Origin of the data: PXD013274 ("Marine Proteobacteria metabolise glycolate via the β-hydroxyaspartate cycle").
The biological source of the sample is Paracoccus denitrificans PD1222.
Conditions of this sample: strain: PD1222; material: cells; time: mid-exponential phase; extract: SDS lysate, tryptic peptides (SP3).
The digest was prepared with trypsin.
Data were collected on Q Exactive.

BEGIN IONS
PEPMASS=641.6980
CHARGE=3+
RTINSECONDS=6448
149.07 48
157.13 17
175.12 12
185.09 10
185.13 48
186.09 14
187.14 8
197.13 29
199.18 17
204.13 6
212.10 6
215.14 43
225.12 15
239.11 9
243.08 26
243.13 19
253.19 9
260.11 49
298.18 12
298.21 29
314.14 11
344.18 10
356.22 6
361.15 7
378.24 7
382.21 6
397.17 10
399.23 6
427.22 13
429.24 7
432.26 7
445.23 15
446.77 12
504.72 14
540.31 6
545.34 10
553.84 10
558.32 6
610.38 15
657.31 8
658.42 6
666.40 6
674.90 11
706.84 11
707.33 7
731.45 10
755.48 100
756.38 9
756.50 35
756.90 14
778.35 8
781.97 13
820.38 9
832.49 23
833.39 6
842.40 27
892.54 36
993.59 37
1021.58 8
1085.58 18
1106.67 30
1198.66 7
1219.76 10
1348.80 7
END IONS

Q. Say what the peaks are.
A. 157.13 int LA-CO, 175.12 y1, 185.13 int LA, 187.14 int TL-CO, 197.13 int TL-H2O, 215.14 int TL, 225.12 int LE-H2O, 239.11 int TH, 243.08 b2-NH3, 243.13 int LE, 260.11 b2, 298.21 int LLA, 344.18 int TLE, 356.22 int LEI, 361.15 b3, 378.24 y7++, 432.26 y4, 445.23 int TTLE, 446.77 y8++, 545.34 y5, 553.84 y10++, 610.38 y11++, 658.42 y6, 674.90 y12++, 731.45 y13++, 755.48 y7, 781.97 y14++, 832.49 y15++, 892.54 y8, 993.59 y9, 1106.67 y10, 1219.76 y11, 1348.80 y12

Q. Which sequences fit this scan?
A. MQTTLEILTHPLLASVR (confident)

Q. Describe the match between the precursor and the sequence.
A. Since the calculated m/z is 641.6959, the error works out to +3.2 ppm.